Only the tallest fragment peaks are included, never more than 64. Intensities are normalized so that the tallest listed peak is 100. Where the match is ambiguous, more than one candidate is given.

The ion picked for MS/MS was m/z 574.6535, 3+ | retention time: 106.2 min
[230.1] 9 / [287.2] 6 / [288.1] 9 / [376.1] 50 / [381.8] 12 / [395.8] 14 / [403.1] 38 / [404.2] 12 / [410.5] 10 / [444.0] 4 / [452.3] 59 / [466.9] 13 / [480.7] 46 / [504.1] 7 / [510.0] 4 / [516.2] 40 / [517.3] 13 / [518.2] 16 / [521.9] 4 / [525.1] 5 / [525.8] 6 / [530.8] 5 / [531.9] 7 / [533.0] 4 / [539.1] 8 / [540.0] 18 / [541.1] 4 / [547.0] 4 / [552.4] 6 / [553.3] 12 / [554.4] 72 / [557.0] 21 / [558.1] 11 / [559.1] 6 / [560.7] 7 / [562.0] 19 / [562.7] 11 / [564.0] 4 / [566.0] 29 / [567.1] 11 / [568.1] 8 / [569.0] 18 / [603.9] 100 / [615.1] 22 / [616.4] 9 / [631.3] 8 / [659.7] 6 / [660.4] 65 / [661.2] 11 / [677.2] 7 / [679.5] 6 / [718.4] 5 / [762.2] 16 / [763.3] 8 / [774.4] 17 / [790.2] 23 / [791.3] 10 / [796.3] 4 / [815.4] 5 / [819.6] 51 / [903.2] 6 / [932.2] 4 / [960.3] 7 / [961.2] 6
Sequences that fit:
- [TMT6plex]-TEC[Carbamidomethyl]GLLGFVLDLR, probability 99%
Mods: a TMT 6/10/11-plex tag on the N-terminus and carbamidomethylation on C3
Chemical formula: C74[13C]4H129N18[15N]O22S
Monoisotopic mass: 1720.9385 Da
Precursor mass error: +0.1 ppm
Explained intensity: 62%
Backbone bonds with an ion: 9 of 12
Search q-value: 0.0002
Source protein: Plasma membrane calcium-transporting ATPase 2 (Atp2b2, Q9R0K7)
Taxon: Mus musculus
Measured neutral mass: 1720.939 Da
Marked peaks:
288.1 y2
381.8 y6++
403.1 y3
404.2 y3 M+1
410.5 y7++
452.3 b6++
466.9 y8++
480.7 b7++
516.2 y4
517.3 y4 M+1
554.4 b8++
603.9 b9++
615.1 y5
660.4 b10++
677.2 b4
762.2 y6
763.3 y6 M+1
774.4 b12++
790.2 b5
791.3 b5 M+1
819.6 y7
903.2 b6
960.3 b7

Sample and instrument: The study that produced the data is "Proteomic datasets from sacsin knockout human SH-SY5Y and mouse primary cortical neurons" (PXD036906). Sample organism: Mus musculus. Peptides were produced with trypsin as the protease. Fragmented by CID. The fragment scans are low resolution (about ±0.5 m/z).